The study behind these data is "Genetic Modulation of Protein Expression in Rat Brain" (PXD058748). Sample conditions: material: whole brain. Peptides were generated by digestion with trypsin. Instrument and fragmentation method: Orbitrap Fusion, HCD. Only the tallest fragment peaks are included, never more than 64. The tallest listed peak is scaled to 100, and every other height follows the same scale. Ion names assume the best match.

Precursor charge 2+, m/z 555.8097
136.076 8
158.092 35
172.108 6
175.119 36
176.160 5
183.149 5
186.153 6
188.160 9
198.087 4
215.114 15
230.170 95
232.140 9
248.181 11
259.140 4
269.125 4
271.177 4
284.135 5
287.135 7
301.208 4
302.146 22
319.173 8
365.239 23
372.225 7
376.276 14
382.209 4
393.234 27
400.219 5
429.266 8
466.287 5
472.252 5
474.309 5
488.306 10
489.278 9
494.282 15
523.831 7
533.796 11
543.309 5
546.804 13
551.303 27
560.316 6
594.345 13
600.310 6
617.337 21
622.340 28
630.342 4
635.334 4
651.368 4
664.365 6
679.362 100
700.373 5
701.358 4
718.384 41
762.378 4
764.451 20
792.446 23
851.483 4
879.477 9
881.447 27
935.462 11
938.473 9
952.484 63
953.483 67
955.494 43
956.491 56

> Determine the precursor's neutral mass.
Neutral mass: 1109.605 Da; formula: (m/z − 1.00728) × 2.

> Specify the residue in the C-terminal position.
Arginine, i.e. R.

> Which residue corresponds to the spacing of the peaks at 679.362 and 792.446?
The gap comes to 113.084. The residue that fits is leucine or isoleucine (L/I), residue mass 113.084.

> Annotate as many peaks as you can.
175.12 is y1, 232.14 is y2, 319.17 is y3, 489.28 is y5, 560.32 is y6, 617.34 is y7, 718.38 is y8, 393.23 is b1, 494.28 is b2, 551.30 is b3, 622.34 is b4, 679.36 is b5, 792.45 is b6, 879.48 is b7, 158.09 is y1-NH3, 215.11 is y2-NH3, 302.15 is y3-NH3, 472.25 is y5-NH3, 600.31 is y7-NH3, 700.37 is y8-H2O, 701.36 is y8-NH3, 365.24 is a1, 466.29 is a2, 594.35 is a4, 651.37 is a5, 764.45 is a6, 851.48 is a7, 546.80 is prec-H2O 2+, 287.14 is internal TGAG, 136.08 is immonium Y, 230.17 is cleaved tag

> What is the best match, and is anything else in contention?
(+229.16)-YTGAGLSGR
Confidence in the match: very strong

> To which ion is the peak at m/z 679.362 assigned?
m/z 679.362 represents b5, namely the first 5 residues (YTGAG), charge 1+.

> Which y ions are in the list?
y1, y2, y3, y5, y6, y7 and y8.

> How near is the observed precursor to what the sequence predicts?
The error is +1.5 ppm, given a calculated m/z of 555.8089.